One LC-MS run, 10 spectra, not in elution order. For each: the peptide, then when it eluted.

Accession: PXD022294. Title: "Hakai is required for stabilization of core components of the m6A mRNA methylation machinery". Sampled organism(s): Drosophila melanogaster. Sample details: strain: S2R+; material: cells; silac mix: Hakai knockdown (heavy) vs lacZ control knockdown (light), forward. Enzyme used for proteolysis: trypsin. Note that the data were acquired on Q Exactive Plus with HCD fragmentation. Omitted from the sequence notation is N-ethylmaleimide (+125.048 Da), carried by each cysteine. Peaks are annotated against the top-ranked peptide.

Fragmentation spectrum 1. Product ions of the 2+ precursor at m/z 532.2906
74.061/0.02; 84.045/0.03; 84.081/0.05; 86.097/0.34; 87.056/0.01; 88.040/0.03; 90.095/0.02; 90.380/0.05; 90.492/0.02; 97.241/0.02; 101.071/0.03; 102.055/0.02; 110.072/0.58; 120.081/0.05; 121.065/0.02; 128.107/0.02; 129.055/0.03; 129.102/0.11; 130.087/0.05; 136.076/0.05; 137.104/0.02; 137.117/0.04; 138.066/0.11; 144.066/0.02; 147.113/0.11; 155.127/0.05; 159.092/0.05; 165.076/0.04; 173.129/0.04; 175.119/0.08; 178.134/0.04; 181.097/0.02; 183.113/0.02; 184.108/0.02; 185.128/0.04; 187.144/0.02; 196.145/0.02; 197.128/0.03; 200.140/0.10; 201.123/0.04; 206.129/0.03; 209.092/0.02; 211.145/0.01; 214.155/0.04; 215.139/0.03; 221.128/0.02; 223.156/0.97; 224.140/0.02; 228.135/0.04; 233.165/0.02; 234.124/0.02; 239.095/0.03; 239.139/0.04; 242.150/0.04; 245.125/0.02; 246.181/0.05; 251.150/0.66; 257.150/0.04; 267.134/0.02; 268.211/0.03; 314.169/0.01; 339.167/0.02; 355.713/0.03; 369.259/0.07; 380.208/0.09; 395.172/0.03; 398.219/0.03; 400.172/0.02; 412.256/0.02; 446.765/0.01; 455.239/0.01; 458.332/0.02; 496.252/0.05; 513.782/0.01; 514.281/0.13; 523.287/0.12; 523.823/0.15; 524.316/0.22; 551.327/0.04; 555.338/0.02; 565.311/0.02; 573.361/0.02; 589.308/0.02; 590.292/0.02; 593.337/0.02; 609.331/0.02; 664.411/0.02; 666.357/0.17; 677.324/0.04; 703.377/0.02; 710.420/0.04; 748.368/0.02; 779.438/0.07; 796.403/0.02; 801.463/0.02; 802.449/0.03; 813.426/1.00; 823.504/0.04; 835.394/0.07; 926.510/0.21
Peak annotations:
175.12  y1
496.25  y4
609.33  y5
666.36  y6
813.43  y7
926.51  y8
251.15  b2
398.22  b3
455.24  b4
245.13  y2-NH3
796.40  y7-NH3
380.21  b3-H2O
223.16  a2
523.29  precursor-H2O 2+
86.10  immonium L/I
110.07  immonium H
120.08  immonium F
136.08  immonium Y
Rank 1: HIFGIYASR (0.99)
RT (min): 59.1

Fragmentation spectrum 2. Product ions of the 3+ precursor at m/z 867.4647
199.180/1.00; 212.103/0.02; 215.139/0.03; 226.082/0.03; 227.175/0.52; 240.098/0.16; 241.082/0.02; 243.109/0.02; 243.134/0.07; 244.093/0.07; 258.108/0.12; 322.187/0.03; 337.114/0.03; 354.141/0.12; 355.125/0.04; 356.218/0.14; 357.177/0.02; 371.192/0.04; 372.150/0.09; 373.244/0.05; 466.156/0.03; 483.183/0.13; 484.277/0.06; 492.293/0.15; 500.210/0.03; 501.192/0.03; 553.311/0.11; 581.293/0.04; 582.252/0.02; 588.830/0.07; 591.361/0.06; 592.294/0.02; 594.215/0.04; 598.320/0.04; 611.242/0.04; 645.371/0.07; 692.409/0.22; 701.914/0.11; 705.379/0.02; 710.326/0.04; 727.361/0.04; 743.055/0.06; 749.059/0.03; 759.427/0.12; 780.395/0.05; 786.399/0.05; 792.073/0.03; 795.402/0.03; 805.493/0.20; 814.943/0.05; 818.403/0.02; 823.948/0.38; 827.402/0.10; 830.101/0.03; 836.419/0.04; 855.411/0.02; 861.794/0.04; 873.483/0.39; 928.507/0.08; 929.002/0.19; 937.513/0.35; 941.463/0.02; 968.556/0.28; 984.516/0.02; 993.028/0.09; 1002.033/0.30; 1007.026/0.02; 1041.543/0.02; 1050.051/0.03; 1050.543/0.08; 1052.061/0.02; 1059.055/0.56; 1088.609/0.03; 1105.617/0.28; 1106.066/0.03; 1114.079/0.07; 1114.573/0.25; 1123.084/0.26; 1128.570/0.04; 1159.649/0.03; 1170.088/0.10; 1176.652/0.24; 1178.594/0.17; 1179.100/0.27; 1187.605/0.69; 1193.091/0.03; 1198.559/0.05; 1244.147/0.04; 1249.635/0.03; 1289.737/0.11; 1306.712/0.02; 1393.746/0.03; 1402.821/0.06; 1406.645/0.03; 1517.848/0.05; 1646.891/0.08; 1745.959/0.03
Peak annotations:
322.19  y2
492.29  y4
591.36  y5
692.41  y6
805.49  y7
968.56  y8
1105.62  y9
553.31  y9 2+
1176.65  y10
588.83  y10 2+
1289.74  y11
645.37  y11 2+
1402.82  y12
701.91  y12 2+
1517.85  y13
759.43  y13 2+
1646.89  y14
823.95  y14 2+
1745.96  y15
873.48  y15 2+
937.51  y16 2+
1002.03  y17 2+
1059.06  y18 2+
1123.08  y19 2+
749.06  y19 3+
1187.61  y20 2+
792.07  y20 3+
1244.15  y21 2+
227.18  b2
356.22  b3
484.28  b4
598.32  b5
727.36  b6
1198.56  b10
814.94  y14-H2O 2+
928.51  y16-H2O 2+
929.00  y16-NH3 2+
993.03  y17-H2O 2+
1050.05  y18-H2O 2+
1050.54  y18-NH3 2+
1114.08  y19-H2O 2+
1114.57  y19-NH3 2+
1178.59  y20-H2O 2+
1179.10  y20-NH3 2+
581.29  b5-NH3
199.18  a2
861.79  precursor-NH3 3+
215.14  int(IT)
226.08  int(NE-H2O)
240.10  int(EQ-H2O)
243.11  int(QN)
243.13  int(IE)
244.09  int(NE)
258.11  int(EQ)
354.14  int(EQN-H2O)
357.18  int(EQV)
371.19  int(IEQ)
372.15  int(EQN)
500.21  int(QNEQ)
501.19  int(EQNE)
Rank 1: LIEQNEQVEDLLAHYITVGLFR (0.99)
RT (min): 153.6

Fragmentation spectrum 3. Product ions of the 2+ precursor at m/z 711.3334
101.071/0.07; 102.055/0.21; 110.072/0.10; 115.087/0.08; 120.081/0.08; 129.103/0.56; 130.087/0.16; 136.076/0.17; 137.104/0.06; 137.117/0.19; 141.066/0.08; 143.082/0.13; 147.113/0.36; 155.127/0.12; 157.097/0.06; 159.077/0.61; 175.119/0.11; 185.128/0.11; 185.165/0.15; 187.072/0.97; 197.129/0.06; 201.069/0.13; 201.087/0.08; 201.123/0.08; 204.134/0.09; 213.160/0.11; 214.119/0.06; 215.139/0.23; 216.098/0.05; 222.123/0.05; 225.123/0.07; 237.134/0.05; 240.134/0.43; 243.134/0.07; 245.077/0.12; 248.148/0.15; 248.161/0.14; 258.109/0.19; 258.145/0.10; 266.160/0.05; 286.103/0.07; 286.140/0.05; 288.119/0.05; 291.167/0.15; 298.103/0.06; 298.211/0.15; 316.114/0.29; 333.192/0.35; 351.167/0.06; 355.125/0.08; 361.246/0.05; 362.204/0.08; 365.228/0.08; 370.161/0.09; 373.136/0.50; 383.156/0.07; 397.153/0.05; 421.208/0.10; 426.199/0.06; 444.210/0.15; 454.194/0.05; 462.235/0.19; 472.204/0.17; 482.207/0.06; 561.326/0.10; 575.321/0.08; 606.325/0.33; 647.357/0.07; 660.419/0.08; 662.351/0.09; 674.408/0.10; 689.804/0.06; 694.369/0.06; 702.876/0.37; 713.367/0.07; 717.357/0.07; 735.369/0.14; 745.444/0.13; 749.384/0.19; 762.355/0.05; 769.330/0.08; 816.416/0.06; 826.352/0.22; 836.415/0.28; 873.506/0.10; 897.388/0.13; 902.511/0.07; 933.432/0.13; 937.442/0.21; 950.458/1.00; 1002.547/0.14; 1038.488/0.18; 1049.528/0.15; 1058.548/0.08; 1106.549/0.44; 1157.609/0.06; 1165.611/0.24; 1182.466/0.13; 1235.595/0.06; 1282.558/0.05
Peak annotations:
147.11  y1
333.19  y2
462.24  y3
575.32  y4
662.35  y5
749.38  y6
836.42  y7
950.46  y8
1049.53  y9
1106.55  y10
1235.60  y11
187.07  b2
316.11  b3
373.14  b4
472.20  b5
129.10  y1-H2O
130.09  y1-NH3
933.43  y8-NH3
298.10  b3-H2O
355.13  b4-H2O
454.19  b5-H2O
159.08  a2
288.12  a3
444.21  a5
157.10  int(GV)
201.09  int(AE)
201.12  int(SI)
214.12  int(VN)
215.14  int(IE-CO)
225.12  int(IE-H2O)
243.13  int(IE)
258.11  int(AEG)
286.14  int(EGV)
102.06  immonium E
Rank 1: DAEGVNSSSIEWK (0.99)
Probably co-isolated: EKYEQAIAEITK, 2+, precursor 711.88. Ions: y2 248.16, b2 258.15, y3 361.25, b3 421.21, y5 561.33, y6 674.41, y7 745.44, y8 873.51, y9 1002.55, y10 1165.61
RT (min): 71.3

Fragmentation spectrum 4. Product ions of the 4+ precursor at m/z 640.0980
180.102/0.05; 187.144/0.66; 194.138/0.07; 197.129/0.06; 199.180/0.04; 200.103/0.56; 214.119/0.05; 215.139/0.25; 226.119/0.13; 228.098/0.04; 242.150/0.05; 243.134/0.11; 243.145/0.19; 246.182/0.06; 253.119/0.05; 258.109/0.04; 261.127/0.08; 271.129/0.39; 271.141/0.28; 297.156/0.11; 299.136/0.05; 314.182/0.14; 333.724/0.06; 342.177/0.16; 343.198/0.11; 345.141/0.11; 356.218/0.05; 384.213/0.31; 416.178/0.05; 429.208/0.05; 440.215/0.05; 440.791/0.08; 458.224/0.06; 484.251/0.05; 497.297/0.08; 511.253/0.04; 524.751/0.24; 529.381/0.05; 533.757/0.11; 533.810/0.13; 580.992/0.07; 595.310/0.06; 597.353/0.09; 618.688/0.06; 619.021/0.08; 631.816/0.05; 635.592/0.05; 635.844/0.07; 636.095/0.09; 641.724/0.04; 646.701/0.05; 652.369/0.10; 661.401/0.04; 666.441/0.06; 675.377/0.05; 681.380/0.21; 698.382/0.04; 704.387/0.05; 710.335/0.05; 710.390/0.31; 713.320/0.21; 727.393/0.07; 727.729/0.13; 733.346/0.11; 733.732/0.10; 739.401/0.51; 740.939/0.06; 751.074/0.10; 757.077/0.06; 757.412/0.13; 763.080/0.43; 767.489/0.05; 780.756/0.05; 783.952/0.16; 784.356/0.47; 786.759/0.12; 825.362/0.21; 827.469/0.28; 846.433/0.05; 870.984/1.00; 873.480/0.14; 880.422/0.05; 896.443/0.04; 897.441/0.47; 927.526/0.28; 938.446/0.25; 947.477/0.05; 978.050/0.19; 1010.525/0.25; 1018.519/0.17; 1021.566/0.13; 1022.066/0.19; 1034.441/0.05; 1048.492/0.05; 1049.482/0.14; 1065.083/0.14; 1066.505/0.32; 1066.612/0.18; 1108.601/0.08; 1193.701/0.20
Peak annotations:
529.38  y4
666.44  y5
333.72  y5 2+
767.49  y6
440.79  y7 2+
1193.70  y10
597.35  y10 2+
661.40  y11 2+
783.95  y14 2+
827.47  y15 2+
870.98  y16 2+
580.99  y16 3+
927.53  y17 2+
618.69  y17 3+
978.05  y18 2+
652.37  y18 3+
1021.57  y19 2+
681.38  y19 3+
1065.08  y20 2+
710.39  y20 3+
1108.60  y21 2+
739.40  y21 3+
763.08  y22 3+
786.76  y23 3+
200.10  b3
271.14  b4
342.18  b5
429.21  b6
243.15  a4
314.18  a5
635.59  precursor-H2O 4+
635.84  precursor-NH3 4+
214.12  int(AAA)
619.02  y17 3+ isotope
636.10  precursor-NH3 4+ isotope
1022.07  y19 2+ isotope
Rank 1: GAAAASSSTISSSSAKPTDITHLIKR (0.99)
Probably co-isolated: TIQLDDGYEVK, 2+, precursor 640.82. Ions: b2 215.14, y2 246.18, b3 343.20, y5 595.31, y6 710.34, y7 825.36, y8 938.45, y9 1066.51
RT (min): 72.2

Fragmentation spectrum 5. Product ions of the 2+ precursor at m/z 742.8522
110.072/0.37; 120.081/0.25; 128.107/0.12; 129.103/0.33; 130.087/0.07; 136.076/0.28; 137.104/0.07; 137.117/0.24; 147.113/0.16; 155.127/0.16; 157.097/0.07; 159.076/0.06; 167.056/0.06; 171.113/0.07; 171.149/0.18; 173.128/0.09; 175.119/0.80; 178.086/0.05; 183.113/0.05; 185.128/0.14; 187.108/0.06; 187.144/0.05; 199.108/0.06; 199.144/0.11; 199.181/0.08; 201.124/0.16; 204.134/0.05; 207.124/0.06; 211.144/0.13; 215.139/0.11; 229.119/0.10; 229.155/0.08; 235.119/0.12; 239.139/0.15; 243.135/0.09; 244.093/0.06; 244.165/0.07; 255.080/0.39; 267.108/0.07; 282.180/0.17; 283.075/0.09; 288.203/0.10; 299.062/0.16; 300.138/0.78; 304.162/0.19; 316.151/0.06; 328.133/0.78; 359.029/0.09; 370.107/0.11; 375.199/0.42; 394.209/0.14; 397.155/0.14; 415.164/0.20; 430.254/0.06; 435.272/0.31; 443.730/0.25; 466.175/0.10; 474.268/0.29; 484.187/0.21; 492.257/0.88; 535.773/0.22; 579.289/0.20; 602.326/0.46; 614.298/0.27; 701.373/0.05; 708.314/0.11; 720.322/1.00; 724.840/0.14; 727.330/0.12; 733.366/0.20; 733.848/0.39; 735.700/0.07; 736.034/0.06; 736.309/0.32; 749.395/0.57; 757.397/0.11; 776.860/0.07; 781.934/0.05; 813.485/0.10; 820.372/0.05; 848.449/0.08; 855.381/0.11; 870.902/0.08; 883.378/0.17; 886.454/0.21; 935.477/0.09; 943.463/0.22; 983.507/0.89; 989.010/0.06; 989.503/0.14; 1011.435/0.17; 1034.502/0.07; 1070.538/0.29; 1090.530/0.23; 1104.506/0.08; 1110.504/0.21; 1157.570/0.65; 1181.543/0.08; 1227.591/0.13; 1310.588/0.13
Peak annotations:
175.12  y1
304.16  y2
375.20  y3
474.27  y4
602.33  y5
749.40  y6
886.45  y7
443.73  y7 2+
983.51  y8
492.26  y8 2+
1070.54  y9
535.77  y9 2+
1157.57  y10
579.29  y10 2+
328.13  b2
415.16  b3
736.31  b6
883.38  b7
1011.44  b8
1110.50  b9
1181.54  b10
1310.59  b11
397.16  b3-H2O
484.19  b4-H2O
300.14  a2
708.31  a6
855.38  a7
733.85  precursor-H2O 2+
171.11  int(VA)
187.11  int(VS)
207.12  int(PH-CO)
235.12  int(PH)
110.07  immonium H
120.08  immonium F
Rank 1: CVSSPHFQVAER (0.99)
RT (min): 88.1

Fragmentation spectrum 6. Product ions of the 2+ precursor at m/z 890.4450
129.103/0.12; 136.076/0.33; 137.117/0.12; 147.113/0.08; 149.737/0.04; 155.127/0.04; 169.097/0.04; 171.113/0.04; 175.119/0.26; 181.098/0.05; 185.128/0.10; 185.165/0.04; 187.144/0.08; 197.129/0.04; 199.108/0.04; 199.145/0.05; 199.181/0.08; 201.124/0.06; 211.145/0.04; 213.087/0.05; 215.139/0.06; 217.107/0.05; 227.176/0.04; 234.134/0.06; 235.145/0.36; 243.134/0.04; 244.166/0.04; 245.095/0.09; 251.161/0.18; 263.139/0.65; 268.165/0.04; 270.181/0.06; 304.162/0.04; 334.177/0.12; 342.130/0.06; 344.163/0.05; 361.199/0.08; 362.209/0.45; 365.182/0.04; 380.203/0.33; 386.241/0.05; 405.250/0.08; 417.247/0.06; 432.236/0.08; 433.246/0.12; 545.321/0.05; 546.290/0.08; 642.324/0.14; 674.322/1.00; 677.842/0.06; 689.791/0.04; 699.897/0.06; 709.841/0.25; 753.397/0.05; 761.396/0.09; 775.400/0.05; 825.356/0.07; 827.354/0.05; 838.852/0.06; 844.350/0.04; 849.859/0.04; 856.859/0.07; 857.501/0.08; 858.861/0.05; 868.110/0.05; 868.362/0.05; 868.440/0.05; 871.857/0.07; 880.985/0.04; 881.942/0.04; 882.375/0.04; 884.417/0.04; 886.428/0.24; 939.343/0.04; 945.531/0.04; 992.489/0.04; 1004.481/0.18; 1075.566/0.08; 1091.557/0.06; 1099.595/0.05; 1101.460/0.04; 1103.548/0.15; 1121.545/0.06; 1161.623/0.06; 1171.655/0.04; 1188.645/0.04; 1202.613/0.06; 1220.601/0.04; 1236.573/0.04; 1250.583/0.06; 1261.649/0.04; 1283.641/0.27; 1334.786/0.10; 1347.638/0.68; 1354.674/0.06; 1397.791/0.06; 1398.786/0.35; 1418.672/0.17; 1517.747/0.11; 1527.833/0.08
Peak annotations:
175.12  y1
361.20  y2
432.24  y3
545.32  y4
761.40  y6
1004.48  y8
1103.55  y9
1250.58  y10
1347.64  y11
674.32  y11 2+
1418.67  y12
709.84  y12 2+
1517.75  y13
263.14  b2
362.21  b3
433.25  b4
1283.64  y11-CH4SO
642.32  y11-CH4SO 2+
1354.67  y12-CH4SO
677.84  y12-CH4SO 2+
235.15  a2
405.25  a4
169.10  int(AP)
171.11  int(VA)
185.13  int(LA)
199.15  int(VV)
215.14  int(EL-CO)
243.13  int(EL)
245.10  int(PM(ox))
268.17  int(VAP)
270.18  int(VVA)
344.16  int(PM(ox)V)
136.08  immonium Y
Rank 1: YVVAPM(ox)VDQSELAWR (0.99)
RT (min): 108.5

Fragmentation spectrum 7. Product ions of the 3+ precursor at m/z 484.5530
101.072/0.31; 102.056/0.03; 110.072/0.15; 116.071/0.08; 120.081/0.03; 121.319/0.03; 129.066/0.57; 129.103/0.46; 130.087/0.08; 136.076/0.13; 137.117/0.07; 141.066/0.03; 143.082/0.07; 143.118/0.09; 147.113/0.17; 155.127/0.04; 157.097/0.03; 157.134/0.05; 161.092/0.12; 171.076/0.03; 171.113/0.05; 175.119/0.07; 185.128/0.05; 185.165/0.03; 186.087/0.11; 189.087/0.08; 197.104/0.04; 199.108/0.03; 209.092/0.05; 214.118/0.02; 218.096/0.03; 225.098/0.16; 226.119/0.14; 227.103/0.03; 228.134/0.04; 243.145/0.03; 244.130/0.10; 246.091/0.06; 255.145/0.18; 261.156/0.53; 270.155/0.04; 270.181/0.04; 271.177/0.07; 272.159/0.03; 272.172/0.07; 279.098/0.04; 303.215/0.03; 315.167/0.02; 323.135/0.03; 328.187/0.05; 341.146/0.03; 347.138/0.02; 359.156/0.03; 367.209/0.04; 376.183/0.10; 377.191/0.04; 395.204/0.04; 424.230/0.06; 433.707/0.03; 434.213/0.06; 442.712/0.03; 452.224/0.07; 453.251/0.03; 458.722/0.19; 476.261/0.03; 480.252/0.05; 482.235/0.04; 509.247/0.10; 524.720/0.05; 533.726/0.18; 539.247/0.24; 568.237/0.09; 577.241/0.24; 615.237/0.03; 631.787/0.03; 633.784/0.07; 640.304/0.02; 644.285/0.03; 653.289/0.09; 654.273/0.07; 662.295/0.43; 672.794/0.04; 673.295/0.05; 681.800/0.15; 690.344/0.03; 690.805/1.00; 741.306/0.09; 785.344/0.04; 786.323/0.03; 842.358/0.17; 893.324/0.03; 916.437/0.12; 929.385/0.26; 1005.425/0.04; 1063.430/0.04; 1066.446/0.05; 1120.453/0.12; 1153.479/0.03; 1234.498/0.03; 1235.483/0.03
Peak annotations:
147.11  y1
261.16  y2
376.18  y3
539.25  y4
654.27  y5
741.31  y6
842.36  y7
929.39  y8
1066.45  y9
533.73  y9 2+
1153.48  y10
577.24  y10 2+
633.78  y11 2+
662.30  y12 2+
690.81  y13 2+
129.07  b2
186.09  b3
129.10  y1-H2O
130.09  y1-NH3
243.15  y2-H2O
244.13  y2-NH3
359.16  y3-NH3
524.72  y9-H2O 2+
568.24  y10-H2O 2+
653.29  y12-H2O 2+
681.80  y13-H2O 2+
101.07  a2
143.12  int(GL-CO)
161.09  int(ST-CO)
171.08  int(ST-H2O)
171.11  int(GL)
189.09  int(ST)
197.10  int(SH-CO)
225.10  int(SH)
228.13  int(GGL)
279.10  int(DY)
315.17  int(GGLS)
395.20  int(GLSH)
110.07  immonium H
136.08  immonium Y
Rank 1: AGGLSHSTSDYDNK (0.99)
RT (min): 19.6

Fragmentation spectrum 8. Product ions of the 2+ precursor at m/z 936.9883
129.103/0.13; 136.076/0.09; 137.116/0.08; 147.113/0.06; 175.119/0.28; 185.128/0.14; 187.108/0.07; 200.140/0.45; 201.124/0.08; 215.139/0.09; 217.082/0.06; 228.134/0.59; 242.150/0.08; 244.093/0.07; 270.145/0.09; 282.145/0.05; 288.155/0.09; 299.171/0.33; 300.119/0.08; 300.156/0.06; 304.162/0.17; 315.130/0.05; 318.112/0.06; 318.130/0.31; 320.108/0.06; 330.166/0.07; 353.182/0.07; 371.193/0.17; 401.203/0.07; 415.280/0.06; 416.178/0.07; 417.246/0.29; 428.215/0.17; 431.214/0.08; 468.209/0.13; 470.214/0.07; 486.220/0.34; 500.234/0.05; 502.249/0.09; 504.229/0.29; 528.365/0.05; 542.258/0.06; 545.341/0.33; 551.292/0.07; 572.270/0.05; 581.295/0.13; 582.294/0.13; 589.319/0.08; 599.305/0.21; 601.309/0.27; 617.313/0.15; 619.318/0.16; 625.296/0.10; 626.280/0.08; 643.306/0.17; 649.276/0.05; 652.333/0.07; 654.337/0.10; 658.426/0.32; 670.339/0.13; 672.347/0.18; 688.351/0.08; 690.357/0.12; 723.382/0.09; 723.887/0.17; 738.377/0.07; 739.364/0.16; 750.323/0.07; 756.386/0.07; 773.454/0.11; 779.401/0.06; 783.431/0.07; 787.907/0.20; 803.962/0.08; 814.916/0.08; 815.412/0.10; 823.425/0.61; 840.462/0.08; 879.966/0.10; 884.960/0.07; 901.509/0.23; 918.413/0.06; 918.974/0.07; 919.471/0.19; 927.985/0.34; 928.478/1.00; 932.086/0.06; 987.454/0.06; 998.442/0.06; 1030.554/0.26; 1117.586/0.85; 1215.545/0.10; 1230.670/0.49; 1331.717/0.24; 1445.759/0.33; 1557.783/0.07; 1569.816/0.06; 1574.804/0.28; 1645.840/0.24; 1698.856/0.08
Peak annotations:
175.12  y1
304.16  y2
417.25  y3
545.34  y4
658.43  y5
773.45  y6
901.51  y7
1030.55  y8
1117.59  y9
1230.67  y10
1331.72  y11
1445.76  y12
723.38  y12 2+
1574.80  y13
787.91  y13 2+
1645.84  y14
823.43  y14 2+
879.97  y15 2+
228.13  b2
299.17  b3
428.22  b4
542.26  b5
643.31  b6
756.39  b7
1215.55  b11
1569.82  b14
1698.86  b15
1557.78  y13-NH3
814.92  y14-NH3 2+
282.15  b3-NH3
625.30  b6-H2O
626.28  b6-NH3
738.38  b7-H2O
739.36  b7-NH3
200.14  a2
927.99  precursor-H2O 2+
928.48  precursor-NH3 2+
185.13  int(LA)
201.12  int(LS)
215.14  int(TL)
217.08  int(SE)
244.09  int(EN)
315.13  int(AEN)
330.17  int(LSE)
416.18  int(AENT)
431.21  int(TLSE)
486.22  int(EQDI)
815.41  y14-NH3 2+ isotope
Rank 1: NLAENTLSEQDIKLER (0.99)
RT (min): 80.6

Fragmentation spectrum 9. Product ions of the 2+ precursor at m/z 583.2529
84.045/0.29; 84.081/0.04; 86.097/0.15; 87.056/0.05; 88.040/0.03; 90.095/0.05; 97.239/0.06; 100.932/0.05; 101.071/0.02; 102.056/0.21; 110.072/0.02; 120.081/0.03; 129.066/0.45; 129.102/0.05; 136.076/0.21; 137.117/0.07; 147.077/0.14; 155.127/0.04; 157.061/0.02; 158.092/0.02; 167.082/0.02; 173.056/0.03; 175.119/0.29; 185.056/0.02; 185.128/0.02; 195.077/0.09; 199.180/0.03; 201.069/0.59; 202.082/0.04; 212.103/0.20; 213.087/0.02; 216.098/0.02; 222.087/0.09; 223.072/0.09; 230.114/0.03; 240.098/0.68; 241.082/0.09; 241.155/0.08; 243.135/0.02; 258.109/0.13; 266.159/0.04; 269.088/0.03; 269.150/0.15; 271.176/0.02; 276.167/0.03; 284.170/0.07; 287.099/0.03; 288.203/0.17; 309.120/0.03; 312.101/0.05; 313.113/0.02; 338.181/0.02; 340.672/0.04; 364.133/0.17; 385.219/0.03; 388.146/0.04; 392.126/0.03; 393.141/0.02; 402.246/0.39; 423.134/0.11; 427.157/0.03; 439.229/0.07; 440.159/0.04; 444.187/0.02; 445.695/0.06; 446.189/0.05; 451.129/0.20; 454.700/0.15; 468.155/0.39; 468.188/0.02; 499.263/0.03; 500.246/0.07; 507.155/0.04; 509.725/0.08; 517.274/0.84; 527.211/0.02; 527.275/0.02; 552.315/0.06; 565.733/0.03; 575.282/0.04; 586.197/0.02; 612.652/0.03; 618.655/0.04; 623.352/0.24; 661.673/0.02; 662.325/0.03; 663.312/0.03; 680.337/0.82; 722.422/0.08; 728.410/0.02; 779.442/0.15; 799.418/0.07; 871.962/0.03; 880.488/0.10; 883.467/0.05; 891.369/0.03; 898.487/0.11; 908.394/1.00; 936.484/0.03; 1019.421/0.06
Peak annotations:
175.12  y1
288.20  y2
402.25  y3
517.27  y4
680.34  y5
340.67  y5 2+
908.39  y6
454.70  y6 2+
258.11  b2
158.09  y1-NH3
271.18  y2-NH3
385.22  y3-NH3
499.26  y4-H2O
500.25  y4-NH3
662.33  y5-H2O
663.31  y5-NH3
891.37  y6-NH3
445.70  y6-H2O 2+
446.19  y6-NH3 2+
1019.42  y7-NH3
509.73  y7-H2O 2+
240.10  b2-H2O
241.08  b2-NH3
468.16  b3-H2O
102.06  a1
230.11  a2
364.13  int(CY-CO)
392.13  int(CY)
393.14  int(YDN)
507.16  int(CYD)
84.05  immonium E-H2O
86.10  immonium L/I
87.06  immonium N
88.04  immonium D
101.07  immonium Q
136.08  immonium Y
Rank 1: EQCYDNIR (0.99)
Probably co-isolated: DGNTGVALYTR, 2+, precursor 583.80. Ions: b2 173.06, y2 276.17, b3 287.10, b4 388.15, y3 439.23, y4 552.32, y5 623.35, y6 722.42, y7 779.44, y8 880.49
RT (min): 54.3

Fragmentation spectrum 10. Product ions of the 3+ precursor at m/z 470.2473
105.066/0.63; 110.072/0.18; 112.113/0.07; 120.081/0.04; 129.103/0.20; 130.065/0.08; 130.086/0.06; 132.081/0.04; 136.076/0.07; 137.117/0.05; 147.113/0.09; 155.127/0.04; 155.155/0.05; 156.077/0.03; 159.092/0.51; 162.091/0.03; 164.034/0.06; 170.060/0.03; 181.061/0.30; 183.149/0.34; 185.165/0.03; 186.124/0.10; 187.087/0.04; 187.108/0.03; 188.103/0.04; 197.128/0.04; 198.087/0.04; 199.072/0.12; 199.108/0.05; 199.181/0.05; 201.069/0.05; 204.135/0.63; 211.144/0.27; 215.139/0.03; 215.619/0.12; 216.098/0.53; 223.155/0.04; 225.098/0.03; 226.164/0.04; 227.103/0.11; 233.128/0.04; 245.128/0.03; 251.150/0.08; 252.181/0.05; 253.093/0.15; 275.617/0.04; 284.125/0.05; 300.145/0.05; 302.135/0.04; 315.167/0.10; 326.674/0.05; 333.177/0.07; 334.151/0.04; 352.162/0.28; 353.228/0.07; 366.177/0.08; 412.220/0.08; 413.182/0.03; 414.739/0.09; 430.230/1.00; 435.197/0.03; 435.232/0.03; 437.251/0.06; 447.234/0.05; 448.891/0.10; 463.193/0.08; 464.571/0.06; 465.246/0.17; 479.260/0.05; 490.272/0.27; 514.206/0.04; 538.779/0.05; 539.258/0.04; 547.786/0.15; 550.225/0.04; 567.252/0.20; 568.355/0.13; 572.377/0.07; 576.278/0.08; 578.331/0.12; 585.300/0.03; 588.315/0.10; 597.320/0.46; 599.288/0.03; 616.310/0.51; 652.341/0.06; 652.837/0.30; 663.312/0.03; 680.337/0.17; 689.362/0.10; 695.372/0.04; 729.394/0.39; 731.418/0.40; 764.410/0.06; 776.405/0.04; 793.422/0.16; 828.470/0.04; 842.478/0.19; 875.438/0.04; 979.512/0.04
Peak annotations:
147.11  y1
204.14  y2
333.18  y3
430.23  y4
215.62  y4 2+
616.31  y5
729.39  y6
842.48  y7
490.27  y8 2+
547.79  y9 2+
597.32  y10 2+
216.10  b2
315.17  b3
567.25  b5
680.34  b6
793.42  b7
538.78  b9 2+
129.10  y1-H2O
130.09  y1-NH3
186.12  y2-H2O
187.11  y2-NH3
412.22  y4-H2O
599.29  y5-NH3
300.15  y5-NH3 2+
588.32  y10-H2O 2+
652.34  y11-H2O 2+
652.84  y11-NH3 2+
198.09  b2-H2O
199.07  b2-NH3
550.23  b5-NH3
275.62  b5-NH3 2+
663.31  b6-NH3
188.10  a2
539.26  a5
464.57  precursor-NH3 3+
199.11  int(PE-CO)
223.16  int(HI-CO)
225.10  int(DH-CO)
227.10  int(PE)
251.15  int(HI)
253.09  int(DH)
284.13  int(PEG)
352.16  int(VDH)
366.18  int(DHI)
413.18  int(WPE)
465.25  int(VDHI)
479.26  int(DHII)
110.07  immonium H
159.09  immonium W
Rank 1: SQVDHIIWPEGK (0.99)
RT (min): 74.2